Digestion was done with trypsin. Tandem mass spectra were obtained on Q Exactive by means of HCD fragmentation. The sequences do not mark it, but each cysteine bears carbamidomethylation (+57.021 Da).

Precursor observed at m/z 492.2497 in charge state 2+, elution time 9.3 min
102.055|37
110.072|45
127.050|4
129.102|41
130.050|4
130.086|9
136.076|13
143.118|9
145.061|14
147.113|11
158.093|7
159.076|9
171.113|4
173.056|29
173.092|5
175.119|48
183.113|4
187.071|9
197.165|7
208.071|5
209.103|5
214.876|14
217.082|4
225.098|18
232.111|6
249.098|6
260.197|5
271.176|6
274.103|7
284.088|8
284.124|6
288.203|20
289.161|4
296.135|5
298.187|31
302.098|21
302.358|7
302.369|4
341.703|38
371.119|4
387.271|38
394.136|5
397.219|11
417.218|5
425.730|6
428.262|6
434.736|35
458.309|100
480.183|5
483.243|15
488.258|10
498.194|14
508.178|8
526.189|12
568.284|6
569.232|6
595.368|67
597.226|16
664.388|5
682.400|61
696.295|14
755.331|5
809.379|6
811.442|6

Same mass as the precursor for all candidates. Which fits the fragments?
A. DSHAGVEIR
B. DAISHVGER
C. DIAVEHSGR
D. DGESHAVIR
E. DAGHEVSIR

Option D. Matched b and y ion counts: 5 for A, 4 for B, 3 for C, 16 for D and 6 for E.

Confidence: almost certain, 99%
Peak identities: y1 at 175.119, y2 at 288.203, y3 at 387.271, y4 at 458.309, y5 at 595.368, y5++ at 298.187, y6 at 682.400, y6++ at 341.703, y7 at 811.442, y8++ at 434.736, b2 at 173.056, b3 at 302.098, b5 at 526.189, b6 at 597.226, b7 at 696.295, b8 at 809.379, y1-NH3 at 158.093, y2-NH3 at 271.176, y6-H2O at 664.388, y7-H2O++ at 397.219, y8-H2O++ at 425.730, b3-H2O at 284.088, b4-H2O at 371.119, b5-H2O at 508.178, a2 at 145.061, a3 at 274.103, a5 at 498.194, a6 at 569.232, p-H2O++ at 483.243, int(AV-CO) at 143.118, int(GE-CO) at 159.076, int(AV) at 171.113, int(GE) at 187.071, int(HA) at 209.103, int(ES) at 217.082, int(SH) at 225.098, int(SHA) at 296.135, immonium E at 102.055, immonium H at 110.072